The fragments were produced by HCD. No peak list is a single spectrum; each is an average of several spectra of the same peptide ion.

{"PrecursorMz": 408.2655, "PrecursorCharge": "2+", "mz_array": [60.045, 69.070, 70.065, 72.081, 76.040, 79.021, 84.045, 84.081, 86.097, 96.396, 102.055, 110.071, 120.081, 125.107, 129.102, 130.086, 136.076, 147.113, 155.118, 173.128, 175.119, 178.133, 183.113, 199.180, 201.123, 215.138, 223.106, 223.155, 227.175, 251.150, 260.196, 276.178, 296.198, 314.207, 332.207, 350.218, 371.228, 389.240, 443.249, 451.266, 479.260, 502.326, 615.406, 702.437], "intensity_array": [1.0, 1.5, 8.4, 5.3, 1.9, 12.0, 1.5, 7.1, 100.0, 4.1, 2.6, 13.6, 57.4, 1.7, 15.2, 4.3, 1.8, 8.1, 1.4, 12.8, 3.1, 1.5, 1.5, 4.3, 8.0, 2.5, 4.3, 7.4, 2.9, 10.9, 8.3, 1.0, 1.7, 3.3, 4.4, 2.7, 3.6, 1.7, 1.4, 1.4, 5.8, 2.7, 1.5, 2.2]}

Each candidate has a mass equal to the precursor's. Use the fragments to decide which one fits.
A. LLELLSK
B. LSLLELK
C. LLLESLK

Choice B, LSLLELK.

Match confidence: 98%
Explained peaks: 147.113: y(1), 260.196: y(2), 389.240: y(3), 502.326: y(4), 615.406: y(5), 702.437: y(6), 201.123: b(2), 314.207: b(3), 129.102: y(1)-H2O, 130.086: y(1)-NH3, 371.228: y(3)-H2O, 183.113: b(2)-H2O, 296.198: b(3)-H2O, 173.128: a(2), 199.180: internal-LL-CO, 227.175: internal-LL, 443.249: internal-SLLE, 60.045: immonium S, 84.045: immonium E-H2O, 84.081: immonium K-NH3, 86.097: immonium L/I, 102.055: immonium E